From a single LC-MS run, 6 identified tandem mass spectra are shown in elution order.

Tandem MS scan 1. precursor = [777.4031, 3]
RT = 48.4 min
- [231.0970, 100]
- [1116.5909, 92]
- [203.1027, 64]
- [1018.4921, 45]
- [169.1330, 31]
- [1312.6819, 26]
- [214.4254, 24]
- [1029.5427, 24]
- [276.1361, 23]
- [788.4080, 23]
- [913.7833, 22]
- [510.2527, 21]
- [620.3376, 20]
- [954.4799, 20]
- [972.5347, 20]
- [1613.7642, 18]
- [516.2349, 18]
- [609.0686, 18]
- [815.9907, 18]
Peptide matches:
1. TEVDAIM[Oxidation]KNPVSGEDQQLLVK: strong, 90%
Monoisotopic mass: 2329.1835 Da
Error: +1.7 ppm
Bonds covered: 6 of 20
Order taken from the database: T1-E2, V3-A5, I6-N9, P10-V11, E14-K21
Marked peaks: a2 203.1027 | b2 231.0970 | int. M[Oxidation]K 276.1361 | b5 516.2349 | y8 972.5347 | b9 1018.4921 | y9 1029.5427 | y10 1116.5909

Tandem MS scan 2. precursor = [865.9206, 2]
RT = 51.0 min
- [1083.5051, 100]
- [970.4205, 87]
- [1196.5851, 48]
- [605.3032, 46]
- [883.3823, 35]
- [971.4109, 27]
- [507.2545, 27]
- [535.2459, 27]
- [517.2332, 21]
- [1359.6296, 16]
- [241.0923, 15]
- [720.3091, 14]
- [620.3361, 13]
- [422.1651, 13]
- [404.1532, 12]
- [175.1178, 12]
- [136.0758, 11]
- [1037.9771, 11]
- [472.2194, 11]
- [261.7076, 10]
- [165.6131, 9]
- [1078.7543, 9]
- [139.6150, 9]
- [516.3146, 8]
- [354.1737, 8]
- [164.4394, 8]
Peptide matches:
1. IGGGSYILSYDGSNATR: strong, 90%
Monoisotopic mass: 1729.8271 Da
Error: -0.3 ppm
Bonds covered: 8 of 16
Order taken from the database: I1-S5, G12-T16
Marked peaks: immonium Y 136.0758 | y1 175.1178 | b5-H2O 354.1737 | a6 507.2545 | b6-H2O 517.2332 | b6 535.2459 | y6 605.3032 | y7 720.3091 | y8 883.3823 | y9 970.4205 | y10 1083.5051 | y11 1196.5851 | y12 1359.6296

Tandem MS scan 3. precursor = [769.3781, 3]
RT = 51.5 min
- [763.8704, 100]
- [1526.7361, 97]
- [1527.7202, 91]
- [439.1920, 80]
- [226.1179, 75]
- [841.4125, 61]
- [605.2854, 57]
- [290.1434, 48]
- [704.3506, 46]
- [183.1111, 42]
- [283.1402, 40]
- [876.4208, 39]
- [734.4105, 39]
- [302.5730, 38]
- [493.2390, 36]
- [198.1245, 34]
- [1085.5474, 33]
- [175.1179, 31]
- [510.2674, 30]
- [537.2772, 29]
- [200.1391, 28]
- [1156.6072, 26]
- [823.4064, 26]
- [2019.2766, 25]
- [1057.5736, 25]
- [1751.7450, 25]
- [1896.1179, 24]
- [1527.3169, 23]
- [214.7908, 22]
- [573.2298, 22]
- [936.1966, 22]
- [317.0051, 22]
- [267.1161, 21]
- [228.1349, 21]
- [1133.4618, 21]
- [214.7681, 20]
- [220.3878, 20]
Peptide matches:
1. QVGNGVPQPTNEMIHVSIDDR: strong, 90%
Monoisotopic mass: 2305.1121 Da
Error: +0.2 ppm
Bonds covered: 9 of 20
Order taken from the database: Q1-V2, G3-V6, P7-Q8, P9-E12, M13-I14, S17-D19
Marked peaks: y1 175.1179 | int. PQ-CO 198.1245 | a2 200.1391 | int. PQ 226.1179 | b2 228.1349 | y2 290.1434 | b5-NH3 439.1920 | b6-H2O 537.2772 | int. PTNEM 573.2298 | y5 605.2854 | y6 704.3506 | y13^2 763.8704 | y7-H2O 823.4064 | y7 841.4125 | y15^2 876.4208 | y9 1085.5474 | y13 1526.7361

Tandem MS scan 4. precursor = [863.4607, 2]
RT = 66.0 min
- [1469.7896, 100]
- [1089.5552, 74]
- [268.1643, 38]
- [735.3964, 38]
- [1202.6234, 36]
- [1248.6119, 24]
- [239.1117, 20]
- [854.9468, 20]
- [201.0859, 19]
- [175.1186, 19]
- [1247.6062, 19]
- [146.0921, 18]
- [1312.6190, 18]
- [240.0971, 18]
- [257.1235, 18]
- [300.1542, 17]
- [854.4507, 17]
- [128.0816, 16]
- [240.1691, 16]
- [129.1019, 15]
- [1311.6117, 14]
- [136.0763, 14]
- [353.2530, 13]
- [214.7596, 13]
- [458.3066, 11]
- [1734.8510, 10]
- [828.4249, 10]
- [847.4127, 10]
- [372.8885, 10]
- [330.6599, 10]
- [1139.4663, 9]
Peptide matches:
1. QQPGLLGTTENELGLR: strong, 90%
Monoisotopic mass: 1724.9057 Da
Error: +0.7 ppm
Bonds covered: 5 of 15
Order taken from the database: P3-L5, G7-E12, L13-L15
Marked peaks: y1 175.1186 | b2-H2O 239.1117 | b2-NH3 240.0971 | b2 257.1235 | int. PGL 268.1643 | int. ELG 300.1542 | y4 458.3066 | y14^2 735.3964 | p-H2O^2 854.4507 | p-NH3^2 854.9468 | y10 1089.5552 | y11 1202.6234 | y14 1469.7896

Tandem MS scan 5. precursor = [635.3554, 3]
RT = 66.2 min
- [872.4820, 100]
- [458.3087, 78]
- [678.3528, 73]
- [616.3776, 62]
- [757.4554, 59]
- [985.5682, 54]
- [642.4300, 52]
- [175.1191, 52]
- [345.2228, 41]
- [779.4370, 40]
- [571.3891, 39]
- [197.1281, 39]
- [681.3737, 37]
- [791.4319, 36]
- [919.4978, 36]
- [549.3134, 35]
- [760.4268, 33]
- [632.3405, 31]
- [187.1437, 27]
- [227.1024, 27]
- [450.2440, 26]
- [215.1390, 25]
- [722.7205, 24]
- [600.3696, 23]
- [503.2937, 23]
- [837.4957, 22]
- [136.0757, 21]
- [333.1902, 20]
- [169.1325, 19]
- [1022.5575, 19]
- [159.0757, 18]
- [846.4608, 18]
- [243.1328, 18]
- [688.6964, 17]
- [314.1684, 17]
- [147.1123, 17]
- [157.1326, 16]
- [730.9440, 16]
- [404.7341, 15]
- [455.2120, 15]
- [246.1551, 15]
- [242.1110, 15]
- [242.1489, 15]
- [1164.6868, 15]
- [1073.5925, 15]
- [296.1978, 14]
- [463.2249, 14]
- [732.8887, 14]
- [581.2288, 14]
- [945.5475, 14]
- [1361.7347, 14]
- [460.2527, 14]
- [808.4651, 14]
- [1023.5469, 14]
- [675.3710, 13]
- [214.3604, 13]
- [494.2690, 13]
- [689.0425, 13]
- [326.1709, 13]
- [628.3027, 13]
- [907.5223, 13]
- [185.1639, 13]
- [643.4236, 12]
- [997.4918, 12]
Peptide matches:
1. LQHAVELQIDDALLVAR: very strong, 99%
Monoisotopic mass: 1903.0527 Da
Error: -4.4 ppm
Bonds covered: 14 of 16
Order taken from the database: L1-Q2, H3-A4
Marked peaks: y1 175.1191 | int. EL-CO 215.1390 | b2 242.1489 | int. EL 243.1328 | y2 246.1551 | y3 345.2228 | b4 450.2440 | y4 458.3087 | b8^2 460.2527 | b5 549.3134 | y5 571.3891 | y6 642.4300 | b6 678.3528 | y7 757.4554 | b7 791.4319 | y8 872.4820 | b8 919.4978 | y9 985.5682
Probably mixed in: KWDIPELDKYGIISAR (3+), giving y3 333.1902 | y6 616.3776 | y7 779.4370 | b8 997.4918 | y9 1022.5575 | y12 1361.7347

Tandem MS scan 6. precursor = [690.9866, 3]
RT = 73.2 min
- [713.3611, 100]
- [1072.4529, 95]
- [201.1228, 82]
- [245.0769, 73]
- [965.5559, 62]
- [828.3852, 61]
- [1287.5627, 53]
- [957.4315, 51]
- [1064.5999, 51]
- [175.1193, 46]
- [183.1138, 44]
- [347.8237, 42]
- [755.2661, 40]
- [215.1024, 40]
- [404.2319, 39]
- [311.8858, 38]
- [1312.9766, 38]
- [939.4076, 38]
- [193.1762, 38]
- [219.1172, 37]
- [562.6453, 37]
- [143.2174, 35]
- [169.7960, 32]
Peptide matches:
1. EVVVDEISQDEDYEVFR: strong, 90%
Monoisotopic mass: 2069.9429 Da
Error: -2.4 ppm
Bonds covered: 6 of 16
Order taken from the database: E1-I7, S8-Q9, Y13-F16
Marked peaks: y1 175.1193 | a2 201.1228 | int. VD 215.1024 | int. DE 245.0769 | y3-NH3 404.2319 | y5 713.3611 | y6 828.3852 | y7-H2O 939.4076 | y7 957.4315 | y8 1072.4529 | y10 1287.5627

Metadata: The origin of the sample is Aspergillus brasiliensis CBS 101740. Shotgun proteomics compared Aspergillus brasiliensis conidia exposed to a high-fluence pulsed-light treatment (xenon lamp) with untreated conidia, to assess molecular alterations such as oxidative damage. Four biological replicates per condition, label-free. The sample: strain: CBS 101740; material: conidia; treatment: pulsed light; dose: 1.24 J/cm2. Proteins were proteolysed with trypsin. Source instrument: Q Exactive HF.